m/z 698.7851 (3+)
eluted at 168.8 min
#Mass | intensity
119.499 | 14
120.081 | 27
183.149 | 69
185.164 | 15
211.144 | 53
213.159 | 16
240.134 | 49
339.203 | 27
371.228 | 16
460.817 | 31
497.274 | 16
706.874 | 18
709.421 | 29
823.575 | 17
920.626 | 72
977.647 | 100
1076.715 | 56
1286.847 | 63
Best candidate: IVTGVPAAVPIVGPPLVLILR [high, 90%]
Monoisotopic mass: 2093.3340 Da
Mass error: -0.3 ppm
Explained intensity: 89%
Bonds covered: 8 of 20
Measured neutral mass: 2093.333 Da
Matched peaks:
823.575: y7
920.626: y8
460.817: y8^2
977.647: y9
1076.715: y10
1286.847: y12
213.159: b2
371.228: b4
709.421: b8
185.164: a2
183.149: internal PI-CO
211.144: internal PI
240.134: internal PAA
339.203: internal VPAA

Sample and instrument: Sample conditions: organism: microbial mat metagenome (Epsilon- and Gammaproteobacteria); material: filamentous microbial biofilm; setting: shallow-water marine gas vent, about 3 m depth; extract: total protein, Laemmli buffer and urea, in-gel trypsin digest; method: label-free nanoLC-MS/MS, C18, Q Exactive HF, data-dependent acquisition. Proteins were subjected to digestion with trypsin.